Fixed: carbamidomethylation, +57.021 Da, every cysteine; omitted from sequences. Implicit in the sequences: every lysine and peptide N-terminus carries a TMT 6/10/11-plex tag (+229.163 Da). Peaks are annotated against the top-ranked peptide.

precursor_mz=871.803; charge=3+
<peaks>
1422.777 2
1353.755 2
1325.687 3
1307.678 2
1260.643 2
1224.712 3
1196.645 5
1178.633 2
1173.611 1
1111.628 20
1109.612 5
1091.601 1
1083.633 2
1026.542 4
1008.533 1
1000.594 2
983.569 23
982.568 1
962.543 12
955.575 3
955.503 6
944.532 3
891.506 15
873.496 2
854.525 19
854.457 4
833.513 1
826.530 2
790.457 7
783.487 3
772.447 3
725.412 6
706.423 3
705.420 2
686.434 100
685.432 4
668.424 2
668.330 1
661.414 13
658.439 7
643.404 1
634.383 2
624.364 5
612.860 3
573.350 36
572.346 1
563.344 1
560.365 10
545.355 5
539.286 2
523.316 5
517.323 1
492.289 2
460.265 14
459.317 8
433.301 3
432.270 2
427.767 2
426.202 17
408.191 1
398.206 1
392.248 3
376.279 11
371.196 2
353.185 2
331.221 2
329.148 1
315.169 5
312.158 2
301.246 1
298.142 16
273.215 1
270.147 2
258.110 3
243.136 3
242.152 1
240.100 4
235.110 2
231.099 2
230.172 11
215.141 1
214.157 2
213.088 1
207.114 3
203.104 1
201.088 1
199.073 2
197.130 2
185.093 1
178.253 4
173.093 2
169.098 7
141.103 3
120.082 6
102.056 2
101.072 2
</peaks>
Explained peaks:
y1 376.28
y2 523.32
y3 624.36
y4 725.41
y5 854.46
y6 955.50
y7 1026.54
y8 1173.61
y9 1260.64
b1 331.22
b2 460.27
b3 573.35
b4 686.43
b5 783.49
b6 854.53
b7 983.57
b8 1111.63
b9 1224.71
b10 1353.76
y2-64 459.32
y3-64 560.37
y4-64 661.41
y5-64 790.46
y6-64 891.51
y7-64 962.54
y7-18 1008.53
y8-64 1109.61
y9-64 1196.65
y10-64 1325.69
b4-18 668.42
b11-18 1422.78
a2 432.27
a3 545.36
a4 658.44
a6 826.53
a7 955.58
a8 1083.63
PA-28 internal 141.10
PA internal 169.10
AT internal 173.09
TT-18 internal 185.09
AE internal 201.09
TT internal 203.10
SF-28 internal 207.11
TE-18 internal 213.09
QL-28 internal 214.16
EL-28 internal 215.14
TE internal 231.10
SF internal 235.11
EQ-18 internal 240.10
QL internal 242.15
EL internal 243.14
EQ internal 258.11
PAE internal 298.14
AEQ internal 329.15
EQL-18 internal 353.19
EQL internal 371.20
PAEQ internal 426.20
PAEQL internal 539.29
PAEQLE internal 668.33
immonium Q 101.07
immonium E 102.06
immonium F 120.08
intact tag 230.17
Sequence: TELLPAEQLESFATETTM(+15.99)K
Estimated probability: 0.99
PTMs: oxidation on M18 | Elemental formula: C109[13C]8H191N23[15N]2O39S | Cleavages seen: 18 of 18 | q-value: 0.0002 | Protein match: CoA-substrate-specific enzyme activase (Dhaf_2933, B8FYN3) | Residues: 586-604

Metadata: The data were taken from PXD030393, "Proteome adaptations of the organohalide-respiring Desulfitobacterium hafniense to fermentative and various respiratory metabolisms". The sample is from Desulfitobacterium hafniense DCB-2. Experimental condition: strain: DCB-2; material: cells; extract: OFF-Gel peptide fraction; fraction: 01. Proteins were proteolysed with trypsin. Instrument used: Orbitrap Fusion Lumos. Fragmentation used: HCD.